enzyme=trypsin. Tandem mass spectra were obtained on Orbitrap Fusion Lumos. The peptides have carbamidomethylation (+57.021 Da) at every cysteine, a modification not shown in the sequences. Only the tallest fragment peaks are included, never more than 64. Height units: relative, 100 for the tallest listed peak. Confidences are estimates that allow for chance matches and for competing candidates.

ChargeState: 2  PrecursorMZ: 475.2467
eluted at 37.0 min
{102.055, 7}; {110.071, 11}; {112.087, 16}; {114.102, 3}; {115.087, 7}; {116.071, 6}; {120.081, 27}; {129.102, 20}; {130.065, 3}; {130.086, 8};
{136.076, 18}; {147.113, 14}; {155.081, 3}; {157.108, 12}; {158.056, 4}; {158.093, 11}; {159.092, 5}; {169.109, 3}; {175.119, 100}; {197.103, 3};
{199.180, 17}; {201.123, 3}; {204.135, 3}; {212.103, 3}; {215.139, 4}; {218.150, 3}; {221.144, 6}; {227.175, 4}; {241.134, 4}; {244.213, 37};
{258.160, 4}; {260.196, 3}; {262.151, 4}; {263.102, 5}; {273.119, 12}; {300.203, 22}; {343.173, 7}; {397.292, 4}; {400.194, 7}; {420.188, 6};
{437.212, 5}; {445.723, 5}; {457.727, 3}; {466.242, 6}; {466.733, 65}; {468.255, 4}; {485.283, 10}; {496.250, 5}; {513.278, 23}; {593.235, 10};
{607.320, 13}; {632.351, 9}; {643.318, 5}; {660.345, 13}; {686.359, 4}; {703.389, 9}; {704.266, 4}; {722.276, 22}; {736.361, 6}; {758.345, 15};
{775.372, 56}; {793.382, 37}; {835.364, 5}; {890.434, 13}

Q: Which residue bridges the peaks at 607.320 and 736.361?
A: The spacing comes out at 129.041. That corresponds to glutamate (E), residue mass 129.043.

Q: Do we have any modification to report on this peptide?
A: No reportable modification.

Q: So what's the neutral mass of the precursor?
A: That works out to 948.479 Da: (m/z − 1.00728) × 2.

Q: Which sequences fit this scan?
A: {"RGEGIFDR": 0.99}

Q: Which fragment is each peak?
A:
102.055,imm E
112.087,imm R-NH3
120.081,imm F
157.108,y1-H2O
158.093,y1-NH3
175.119,y1
197.103,b2-NH3
263.102,internal FD
273.119,y2-NH3
343.173,b3
400.194,b4
420.188,y3-NH3
437.212,y3
466.242,precursor-H2O(2+)
466.733,precursor-NH3(2+)
485.283,a5
496.250,b5-NH3
513.278,b5
607.320,y5
632.351,a6
643.318,b6-NH3
660.345,b6
736.361,y6
758.345,b7-NH3
775.372,b7
793.382,y7

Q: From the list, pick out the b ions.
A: b3, b4, b5, b6 and b7.